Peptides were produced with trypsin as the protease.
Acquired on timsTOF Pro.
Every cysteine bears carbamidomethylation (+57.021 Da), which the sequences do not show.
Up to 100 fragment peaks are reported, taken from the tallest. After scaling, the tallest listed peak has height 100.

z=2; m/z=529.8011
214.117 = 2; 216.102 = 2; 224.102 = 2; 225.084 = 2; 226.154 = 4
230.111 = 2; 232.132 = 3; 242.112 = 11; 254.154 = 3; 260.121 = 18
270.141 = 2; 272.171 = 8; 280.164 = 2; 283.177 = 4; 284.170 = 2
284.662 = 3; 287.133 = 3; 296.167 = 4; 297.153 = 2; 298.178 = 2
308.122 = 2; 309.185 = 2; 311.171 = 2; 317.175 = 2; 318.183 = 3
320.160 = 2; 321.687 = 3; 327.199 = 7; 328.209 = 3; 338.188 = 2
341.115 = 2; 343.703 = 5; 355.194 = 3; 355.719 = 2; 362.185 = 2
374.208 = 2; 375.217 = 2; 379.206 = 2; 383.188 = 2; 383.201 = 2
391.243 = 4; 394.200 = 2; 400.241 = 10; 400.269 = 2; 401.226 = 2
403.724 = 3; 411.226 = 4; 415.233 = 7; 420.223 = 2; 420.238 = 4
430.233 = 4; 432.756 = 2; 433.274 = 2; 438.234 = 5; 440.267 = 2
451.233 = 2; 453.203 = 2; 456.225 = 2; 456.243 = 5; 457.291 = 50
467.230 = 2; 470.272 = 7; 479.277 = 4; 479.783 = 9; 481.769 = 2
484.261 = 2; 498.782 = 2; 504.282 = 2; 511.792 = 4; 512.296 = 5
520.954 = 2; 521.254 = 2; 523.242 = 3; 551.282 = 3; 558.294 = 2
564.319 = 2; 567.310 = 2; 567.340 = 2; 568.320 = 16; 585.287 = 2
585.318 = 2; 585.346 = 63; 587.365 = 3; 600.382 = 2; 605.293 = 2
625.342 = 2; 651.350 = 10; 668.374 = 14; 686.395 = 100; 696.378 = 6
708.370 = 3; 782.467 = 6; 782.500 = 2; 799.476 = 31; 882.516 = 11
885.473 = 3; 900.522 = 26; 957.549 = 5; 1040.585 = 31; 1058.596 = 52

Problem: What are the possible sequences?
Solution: TGTLTQGKPR [almost certain, 99%]

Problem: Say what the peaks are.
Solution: int KP 226.154 | int TQ 230.111 | a3 232.132 | b3-H2O 242.112 | b3 260.121 | y2 272.171 | int GKP 283.177 | y5-NH3(2+) 284.662 | int TQG 287.133 | y6(2+) 343.703 | b4-H2O 355.194 | y7-H2O(2+) 391.243 | y7(2+) 400.241 | y3 400.269 | y4-NH3 440.267 | b5-H2O 456.243 | y4 457.291 | y9-H2O(2+) 470.272 | y9(2+) 479.277 | y5-NH3 568.320 | b6-NH3 585.287 | y5 585.346 | y6-H2O 668.374 | y6 686.395 | y7-NH3 782.467 | y7 799.476 | y8-H2O 882.516 | y8 900.522 | y9 957.549 | parent 1058.596

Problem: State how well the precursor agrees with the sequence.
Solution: Error in ppm: -0.3 (calculated m/z 529.8013).